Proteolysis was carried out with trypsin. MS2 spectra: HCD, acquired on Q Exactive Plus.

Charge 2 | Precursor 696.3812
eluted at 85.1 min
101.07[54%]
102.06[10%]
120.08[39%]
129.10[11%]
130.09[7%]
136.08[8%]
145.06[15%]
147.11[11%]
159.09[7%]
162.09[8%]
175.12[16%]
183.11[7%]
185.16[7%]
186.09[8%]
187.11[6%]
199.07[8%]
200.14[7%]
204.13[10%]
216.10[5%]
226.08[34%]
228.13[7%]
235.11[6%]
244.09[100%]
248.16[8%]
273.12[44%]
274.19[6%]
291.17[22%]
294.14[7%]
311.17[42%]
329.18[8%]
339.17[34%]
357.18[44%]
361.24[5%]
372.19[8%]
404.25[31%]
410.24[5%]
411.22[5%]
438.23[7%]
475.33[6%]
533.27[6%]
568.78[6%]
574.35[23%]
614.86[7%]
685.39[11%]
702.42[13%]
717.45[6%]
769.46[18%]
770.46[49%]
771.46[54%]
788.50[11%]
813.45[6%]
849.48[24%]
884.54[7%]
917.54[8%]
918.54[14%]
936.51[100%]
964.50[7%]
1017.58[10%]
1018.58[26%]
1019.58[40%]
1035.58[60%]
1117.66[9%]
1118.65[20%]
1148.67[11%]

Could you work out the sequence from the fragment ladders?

A precursor at m/z 696.3812 with charge 2+ means a neutral mass of 1390.748 Da.

y ions read from the C-terminal end; the starting point is water plus a proton (19.018):
y1 147.11: +128.09 = K
y2 204.13: +57.02 = G
y3 291.17: +87.04 = S
y4 404.25: +113.08 = L/I
y6 574.35: +170.10 = a gap that may be A + V, or G + L/I (this step gives no order)
y7 702.42: +128.07 = Q
y8 849.48: +147.06 = F
y9 936.51: +87.03 = S
y10 1035.58: +99.07 = V
y11 1148.67: +113.09 = L/I
From the last y ion to the whole peptide (MH+): 243.09 = a gap that may be D + Q, or E + N, or G + W (this step gives no order)

Series: b; read from: N-terminus; start: a proton (1.007):
b2 244.09: +243.08 = a gap that may be D + Q, or E + N, or G + W (this step gives no order)
b3 357.18: +113.09 = L/I

Combined: [243.08]LVSFQ[170.10]LSGK. These steps give only the mass of each gap. L stands for leucine or isoleucine, which have the same mass.

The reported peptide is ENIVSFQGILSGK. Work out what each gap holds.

EN weighs 243.086, for the gap of 243.08.
GI weighs 170.106, for the gap of 170.10.
Whole peptide: calculated 1390.746 Da, measured 1390.748.

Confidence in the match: 99%
Peak assignments:
101.07 → Imm-Q
102.06 → a1
120.08 → Imm-F
129.10 → y1-H2O
130.09 → y1-NH3
145.06 → internal SG
147.11 → y1
186.09 → internal QG
187.11 → y2-NH3
200.14 → internal NI-CO
204.13 → y2
216.10 → a2
226.08 → b2-H2O
228.13 → internal NI
235.11 → internal SF
244.09 → b2
291.17 → y3
329.18 → a3
339.17 → b3-H2O
357.18 → b3
404.25 → y4
438.23 → b4-H2O
574.35 → y6
685.39 → y7-NH3
702.42 → y7
849.48 → y8
936.51 → y9
1035.58 → y10
1148.67 → y11